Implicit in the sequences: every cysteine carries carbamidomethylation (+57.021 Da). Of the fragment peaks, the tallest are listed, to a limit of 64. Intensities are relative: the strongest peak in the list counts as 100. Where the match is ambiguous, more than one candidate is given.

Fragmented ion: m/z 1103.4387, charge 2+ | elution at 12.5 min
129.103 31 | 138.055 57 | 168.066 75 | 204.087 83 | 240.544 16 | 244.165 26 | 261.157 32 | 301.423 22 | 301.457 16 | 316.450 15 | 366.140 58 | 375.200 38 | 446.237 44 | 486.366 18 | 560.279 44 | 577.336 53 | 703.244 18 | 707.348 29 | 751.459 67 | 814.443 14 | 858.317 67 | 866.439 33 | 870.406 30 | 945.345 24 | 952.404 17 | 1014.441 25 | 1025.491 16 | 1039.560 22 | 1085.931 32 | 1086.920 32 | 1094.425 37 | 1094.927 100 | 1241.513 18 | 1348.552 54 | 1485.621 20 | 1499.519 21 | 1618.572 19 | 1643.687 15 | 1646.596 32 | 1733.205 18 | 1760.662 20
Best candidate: CGSGGGSGTHSSCGSYFNANNK (prob. 0.90)
Modified residues: only the fixed ones; Chemical formula: C86H128N30O35S2; Calculated monoisotopic mass: 2204.8600 Da; Matched intensity: 45%; Backbone bonds with an ion: 10 of 21; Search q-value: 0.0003; Precursor neutral mass: 2204.863 Da; Specificity: one end was not made by the enzyme; Residues the ladder does not order: C1-S7, G8-T9, S12-S15, N21-K22
Peak labels: [(129.103, "y1-18"), (261.157, "y2"), (375.200, "y3"), (446.237, "y4"), (560.279, "y5"), (703.244, "b9-18"), (707.348, "y6"), (858.317, "b10"), (870.406, "y7"), (945.345, "b11"), (1094.425, "parent-18^2"), (1094.927, "parent-17^2"), (1348.552, "y12"), (1485.621, "y13"), (1499.519, "b16"), (1643.687, "y15"), (1646.596, "b17")]

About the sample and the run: The sample under study is from Danio rerio. The sample: material: gastrointestinal tract. For digestion, trypsin was used. The measurements used Q Exactive HF as the mass spectrometer and HCD for fragmentation.